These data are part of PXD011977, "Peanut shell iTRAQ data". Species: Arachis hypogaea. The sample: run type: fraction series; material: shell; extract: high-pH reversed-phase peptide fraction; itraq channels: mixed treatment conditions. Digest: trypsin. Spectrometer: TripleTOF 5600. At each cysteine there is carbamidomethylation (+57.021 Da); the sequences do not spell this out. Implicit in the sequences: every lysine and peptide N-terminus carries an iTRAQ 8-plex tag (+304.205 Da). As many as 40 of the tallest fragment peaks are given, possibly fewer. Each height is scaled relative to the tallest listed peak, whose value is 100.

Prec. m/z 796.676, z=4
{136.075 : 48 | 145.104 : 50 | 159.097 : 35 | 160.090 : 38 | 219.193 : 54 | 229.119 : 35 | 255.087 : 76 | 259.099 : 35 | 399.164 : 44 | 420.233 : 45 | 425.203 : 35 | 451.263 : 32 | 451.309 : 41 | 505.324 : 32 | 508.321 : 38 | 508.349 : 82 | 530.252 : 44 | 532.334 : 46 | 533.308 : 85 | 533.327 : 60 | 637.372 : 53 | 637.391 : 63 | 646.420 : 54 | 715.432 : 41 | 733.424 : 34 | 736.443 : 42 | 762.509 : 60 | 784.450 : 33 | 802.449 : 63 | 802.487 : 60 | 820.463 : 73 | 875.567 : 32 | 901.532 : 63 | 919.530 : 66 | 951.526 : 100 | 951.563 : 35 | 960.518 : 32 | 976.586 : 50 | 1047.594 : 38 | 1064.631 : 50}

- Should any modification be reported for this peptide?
  Yes, it bears deamidation on N1.

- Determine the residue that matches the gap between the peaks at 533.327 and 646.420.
  The match is leucine or isoleucine (L/I): gap 113.093, residue mass 113.084.

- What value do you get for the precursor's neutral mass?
  Multiplying (m/z − 1.00728) by 4 gives a neutral mass of 3182.675 Da.

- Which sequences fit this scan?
  N[Deamidated]ILSSVGAEADDGMIDLLLSQVEGK (high)

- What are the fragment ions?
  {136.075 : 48 ? | 145.104 : 50 ? | 159.097 : 35 ? | 160.090 : 38 ? | 219.193 : 54 ? | 229.119 : 35 int(ID) | 255.087 : 76 ? | 259.099 : 35 ? | 399.164 : 44 ? | 420.233 : 45 b1+ | 425.203 : 35 ? | 451.263 : 32 ? | 451.309 : 41 y1+ | 505.324 : 32 a2+ | 508.321 : 38 ? | 508.349 : 82 y2+ | 530.252 : 44 ? | 532.334 : 46 ? | 533.308 : 85 ? | 533.327 : 60 b2+ | 637.372 : 53 ? | 637.391 : 63 y3+ | 646.420 : 54 b3+ | 715.432 : 41 b4-H2O+ | 733.424 : 34 b4+ | 736.443 : 42 y4+ | 762.509 : 60 ? | 784.450 : 33 ? | 802.449 : 63 b5-H2O+ | 802.487 : 60 ? | 820.463 : 73 b5+ | 875.567 : 32 ? | 901.532 : 63 b6-H2O+ | 919.530 : 66 b6+ | 951.526 : 100 y6+ | 951.563 : 35 ? | 960.518 : 32 y15-NH3++ | 976.586 : 50 ? | 1047.594 : 38 b8+ | 1064.631 : 50 y7+}

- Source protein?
  60S acidic ribosomal protein (Ahy_A01g004004, A0A445EUK7), residues 25 to 49.

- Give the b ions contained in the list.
  b1, b2, b3, b4, b5, b6 and b8.

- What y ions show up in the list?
  y1, y2, y3, y4, y6 and y7.

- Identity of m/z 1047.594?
  The ion b8+ gives the peak at m/z 1047.594; it corresponds to the first 8 residues (NILSSVGA), charge 1+.